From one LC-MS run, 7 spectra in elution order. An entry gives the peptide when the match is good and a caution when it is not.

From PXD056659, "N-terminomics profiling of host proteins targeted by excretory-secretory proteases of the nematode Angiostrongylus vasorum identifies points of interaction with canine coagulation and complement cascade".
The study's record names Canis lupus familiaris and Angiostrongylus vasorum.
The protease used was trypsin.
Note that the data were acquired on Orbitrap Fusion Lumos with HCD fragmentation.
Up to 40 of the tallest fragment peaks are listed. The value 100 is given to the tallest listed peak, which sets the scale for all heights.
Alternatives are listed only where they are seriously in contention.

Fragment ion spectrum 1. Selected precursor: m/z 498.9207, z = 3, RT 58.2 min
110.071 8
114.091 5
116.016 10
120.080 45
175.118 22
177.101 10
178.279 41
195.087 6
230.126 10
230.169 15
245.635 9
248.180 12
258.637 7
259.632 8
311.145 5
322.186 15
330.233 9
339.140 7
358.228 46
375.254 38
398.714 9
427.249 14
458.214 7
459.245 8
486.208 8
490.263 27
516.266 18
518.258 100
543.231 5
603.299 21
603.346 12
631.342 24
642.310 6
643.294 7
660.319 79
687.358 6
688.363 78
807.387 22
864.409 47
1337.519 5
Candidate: [+229.1629]-QC[+57.0215]LGFGSGHFR
Certainty: firm
Fragment ions: y1 (175.118) | y2 (322.186) | y3 (459.245) | y3(2+) (230.126) | y4 (516.266) | y4(2+) (258.637) | y5 (603.299) | y6 (660.319) | y7 (807.387) | y8 (864.409) | b1 (358.228) | b2 (518.258) | b3 (631.342) | b4 (688.363) | y6-H2O (642.310) | y6-NH3 (643.294) | a1 (330.233) | a2 (490.263) | a3 (603.346) | int(GH) (195.087) | int(GSGH) (339.140) | imm. H (110.071) | imm. F (120.080) | whole tag (230.169)

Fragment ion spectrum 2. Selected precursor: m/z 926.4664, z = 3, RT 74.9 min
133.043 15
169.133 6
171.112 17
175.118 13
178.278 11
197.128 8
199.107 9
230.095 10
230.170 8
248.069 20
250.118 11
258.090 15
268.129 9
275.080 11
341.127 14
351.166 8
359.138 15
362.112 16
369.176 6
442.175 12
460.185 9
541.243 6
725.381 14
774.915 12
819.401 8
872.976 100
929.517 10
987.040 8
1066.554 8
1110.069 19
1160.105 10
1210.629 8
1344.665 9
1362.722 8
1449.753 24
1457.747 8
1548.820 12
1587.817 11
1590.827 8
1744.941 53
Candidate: TPC[+57.0215]TVSC[+57.0215]NIPVVSGK[+229.1629]EC[+57.0215]EEIIR
Certainty: firm
Fragment ions: y1 (175.118) | y6 (819.401) | y9 (1362.722) | y10 (1449.753) | y10(2+) (725.381) | y11 (1548.820) | y11(2+) (774.915) | y13 (1744.941) | y13(2+) (872.976) | y14(2+) (929.517) | y16(2+) (1066.554) | y17(2+) (1110.069) | b2 (199.107) | b3 (359.138) | b4 (460.185) | b3-H2O (341.127) | b4-H2O (442.175) | b5-H2O (541.243) | a2 (171.112) | int(PV-CO) (169.133) | int(PV) (197.128) | int(PC[+57.0215]-CO) (230.095) | int(SC[+57.0215]) (248.069) | int(PC[+57.0215]) (258.090) | int(C[+57.0215]N) (275.080) | int(SC[+57.0215]N) (362.112) | imm. C(cam) (133.043) | whole tag (230.170)

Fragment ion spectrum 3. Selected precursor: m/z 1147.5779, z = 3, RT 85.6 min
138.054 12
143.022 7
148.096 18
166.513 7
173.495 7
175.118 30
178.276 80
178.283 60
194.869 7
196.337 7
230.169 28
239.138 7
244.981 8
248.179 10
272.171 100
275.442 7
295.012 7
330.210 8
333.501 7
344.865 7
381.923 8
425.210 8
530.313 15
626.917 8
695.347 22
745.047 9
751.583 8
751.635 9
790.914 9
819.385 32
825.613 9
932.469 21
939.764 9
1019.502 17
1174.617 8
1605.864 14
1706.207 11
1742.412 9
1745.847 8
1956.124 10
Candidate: [+229.1629]-SVNC[+57.0215]EISC[+57.0215]EQQPPC[+57.0215]FPLK[+229.1629]IPPNDPR
Certainty: good
Fragment ions: y1 (175.118) | y2 (272.171) | y6 (695.347) | b3 (530.313) | b5 (819.385) | b6 (932.469) | b7 (1019.502) | whole tag (230.169)

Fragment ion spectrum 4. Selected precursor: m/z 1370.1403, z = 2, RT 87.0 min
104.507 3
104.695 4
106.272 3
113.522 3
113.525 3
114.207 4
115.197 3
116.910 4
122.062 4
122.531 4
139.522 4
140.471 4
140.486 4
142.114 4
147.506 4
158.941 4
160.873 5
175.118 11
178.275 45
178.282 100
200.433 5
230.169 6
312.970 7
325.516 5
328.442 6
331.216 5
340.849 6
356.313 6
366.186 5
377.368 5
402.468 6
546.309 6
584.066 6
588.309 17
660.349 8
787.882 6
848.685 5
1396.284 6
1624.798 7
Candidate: [+229.1629]-TNTNVNC[+57.0215]PIEC[+57.0215]FM[+15.9949]PLDVQADR
Certainty: good
Fragment ions: y1 (175.118) | y5 (588.309) | b1 (331.216) | b3 (546.309) | b4 (660.349) | whole tag (230.169)

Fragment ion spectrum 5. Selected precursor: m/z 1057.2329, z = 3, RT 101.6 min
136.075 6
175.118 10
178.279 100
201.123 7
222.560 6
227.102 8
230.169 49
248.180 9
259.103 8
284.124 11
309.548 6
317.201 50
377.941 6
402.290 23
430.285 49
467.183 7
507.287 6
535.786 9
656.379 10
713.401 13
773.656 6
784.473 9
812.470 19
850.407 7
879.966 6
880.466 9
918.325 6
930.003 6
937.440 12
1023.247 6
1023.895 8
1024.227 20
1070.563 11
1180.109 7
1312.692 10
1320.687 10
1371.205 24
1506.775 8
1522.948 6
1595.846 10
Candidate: [+229.1629]-SLPEGVSNGIEVYSTK[+229.1629]ISC[+57.0215]K[+100.0160]VTSR
Certainty: good
Fragment ions: y1 (175.118) | y6 (850.407) | y7 (937.440) | y11 (1595.846) | y12(2+) (879.966) | b1 (317.201) | b2 (430.285) | b4 (656.379) | b5 (713.401) | b6 (812.470) | b9 (1070.563) | b11 (1312.692) | a2 (402.290) | a6 (784.473) | int(SNG) (259.103) | int(PEG) (284.124) | imm. Y (136.075) | whole tag (230.169) | y12(2+) 13C (880.466)

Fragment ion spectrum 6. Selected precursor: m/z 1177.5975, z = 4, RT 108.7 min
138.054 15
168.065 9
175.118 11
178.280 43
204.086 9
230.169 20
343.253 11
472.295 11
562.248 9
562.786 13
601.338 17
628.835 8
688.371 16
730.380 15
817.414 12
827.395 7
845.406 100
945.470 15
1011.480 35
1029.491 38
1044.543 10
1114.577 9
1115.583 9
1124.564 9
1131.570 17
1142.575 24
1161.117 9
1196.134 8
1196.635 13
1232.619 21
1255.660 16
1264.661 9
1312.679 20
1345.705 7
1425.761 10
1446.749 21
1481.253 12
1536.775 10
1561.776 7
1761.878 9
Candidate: [+229.1629]-LEEEDPSLLGLMQGYM[+15.9949]QHATK[+229.1629]TAQDTLTSVQESQVAQR
Certainty: tentative
Lower-ranked matches: [+229.1629]-LEEEDPSLLGLM[+15.9949]QGYMQHATK[+229.1629]TAQDTLTSVQESQVAQR [tentative]
Too few site-determining ions to place the modification firmly.
Fragment ions, taking the likeliest candidate: y1 (175.118) | y6 (688.371) | y7 (817.414) | y8 (945.470) | y9 (1044.543) | y10 (1131.570) | y11 (1232.619) | y12 (1345.705) | y13 (1446.749) | y14 (1561.776) | y20(2+) (1196.134) | y21(2+) (1264.661) | b1 (343.253) | b2 (472.295) | b3 (601.338) | b4 (730.380) | b5 (845.406) | b7 (1029.491) | b8 (1142.575) | b9 (1255.660) | b10 (1312.679) | b11 (1425.761) | b5-H2O (827.395) | b7-H2O (1011.480) | b8-H2O (1124.564) | a8 (1114.577) | whole tag (230.169) | a8 13C (1115.583) | y20(2+) 13C (1196.635)

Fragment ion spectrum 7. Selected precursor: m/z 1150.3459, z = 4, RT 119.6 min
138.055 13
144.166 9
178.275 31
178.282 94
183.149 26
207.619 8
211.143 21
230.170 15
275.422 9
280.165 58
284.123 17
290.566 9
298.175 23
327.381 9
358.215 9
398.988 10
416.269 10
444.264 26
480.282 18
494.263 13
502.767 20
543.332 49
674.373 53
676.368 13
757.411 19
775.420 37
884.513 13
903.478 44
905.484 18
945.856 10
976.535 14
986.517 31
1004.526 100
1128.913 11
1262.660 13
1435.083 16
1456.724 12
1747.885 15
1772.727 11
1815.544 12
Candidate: [+229.1629]-IESSSSHVAEGQTLDLNC[+57.0215]LVAGQAHAQVTWHK[+100.0160]RGGSLPAR with an M+1 precursor
Certainty: speculative
Lower-ranked matches: [+229.1629]-IAELEK[+229.1629]QYPALDM[+15.9949]EVASGRHGAQNGMAPLEGVC[+57.0215]LEALR [speculative]
More than one sequence is compatible with the scan.
Fragment ions, taking the likeliest candidate: y5 (543.332) | y17(2+) (986.517) | whole tag (230.170)